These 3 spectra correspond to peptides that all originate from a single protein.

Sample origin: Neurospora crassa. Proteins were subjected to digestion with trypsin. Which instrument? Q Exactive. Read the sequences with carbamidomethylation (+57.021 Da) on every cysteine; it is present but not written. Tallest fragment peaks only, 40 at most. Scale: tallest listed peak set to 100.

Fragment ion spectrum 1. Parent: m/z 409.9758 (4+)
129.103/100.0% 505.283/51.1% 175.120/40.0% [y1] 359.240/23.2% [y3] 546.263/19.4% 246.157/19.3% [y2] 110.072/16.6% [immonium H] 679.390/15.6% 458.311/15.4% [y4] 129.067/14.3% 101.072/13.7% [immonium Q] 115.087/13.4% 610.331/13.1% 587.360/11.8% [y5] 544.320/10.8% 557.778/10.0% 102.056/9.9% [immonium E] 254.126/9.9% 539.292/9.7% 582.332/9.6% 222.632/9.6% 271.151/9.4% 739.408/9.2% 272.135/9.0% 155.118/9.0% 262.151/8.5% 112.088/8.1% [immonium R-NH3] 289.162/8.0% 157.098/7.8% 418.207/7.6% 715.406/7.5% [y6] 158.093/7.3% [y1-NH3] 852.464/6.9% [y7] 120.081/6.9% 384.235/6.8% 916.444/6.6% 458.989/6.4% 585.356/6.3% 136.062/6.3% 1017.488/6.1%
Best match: AKAGAEKEHQEVLAR
Estimated confidence: 0.98

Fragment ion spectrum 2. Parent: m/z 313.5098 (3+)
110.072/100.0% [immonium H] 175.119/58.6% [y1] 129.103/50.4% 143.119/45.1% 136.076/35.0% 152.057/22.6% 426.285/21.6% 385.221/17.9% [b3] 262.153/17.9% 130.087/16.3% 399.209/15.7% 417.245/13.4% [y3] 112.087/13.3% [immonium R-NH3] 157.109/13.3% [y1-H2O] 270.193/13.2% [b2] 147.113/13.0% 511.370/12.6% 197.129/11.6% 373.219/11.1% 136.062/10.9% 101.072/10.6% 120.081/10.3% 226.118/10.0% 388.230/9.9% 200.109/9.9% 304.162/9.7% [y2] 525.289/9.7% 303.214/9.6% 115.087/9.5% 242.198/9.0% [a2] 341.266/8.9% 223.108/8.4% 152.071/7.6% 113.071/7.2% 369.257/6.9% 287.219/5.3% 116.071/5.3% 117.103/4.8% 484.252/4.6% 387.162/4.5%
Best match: RLDHLER
Estimated confidence: 0.98

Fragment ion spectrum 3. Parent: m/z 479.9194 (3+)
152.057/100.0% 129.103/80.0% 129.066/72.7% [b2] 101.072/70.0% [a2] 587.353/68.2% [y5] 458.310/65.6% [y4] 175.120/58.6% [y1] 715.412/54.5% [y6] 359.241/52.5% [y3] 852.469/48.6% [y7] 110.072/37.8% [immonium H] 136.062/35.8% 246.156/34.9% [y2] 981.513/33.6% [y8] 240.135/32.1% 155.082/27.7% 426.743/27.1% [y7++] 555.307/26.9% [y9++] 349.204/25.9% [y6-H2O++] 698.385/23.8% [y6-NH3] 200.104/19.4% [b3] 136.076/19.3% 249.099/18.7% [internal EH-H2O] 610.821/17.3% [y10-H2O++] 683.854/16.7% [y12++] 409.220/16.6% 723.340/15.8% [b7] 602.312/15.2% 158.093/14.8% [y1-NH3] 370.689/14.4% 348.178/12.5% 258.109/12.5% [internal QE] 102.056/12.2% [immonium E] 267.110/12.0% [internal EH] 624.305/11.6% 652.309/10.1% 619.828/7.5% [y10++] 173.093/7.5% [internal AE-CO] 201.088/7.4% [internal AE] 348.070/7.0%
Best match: AGAEKEHQEVLAR
Estimated confidence: 0.99

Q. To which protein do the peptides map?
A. Eukaryotic translation initiation factor 3 subunit A (eif3a, Q7RWT1).

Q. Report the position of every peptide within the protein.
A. AKAGAEKEHQEVLAR (591-605), AGAEKEHQEVLAR (593-605), RLDHLER (720-726).

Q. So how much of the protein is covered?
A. The covered part amounts to 22 of 1059 residues (2%).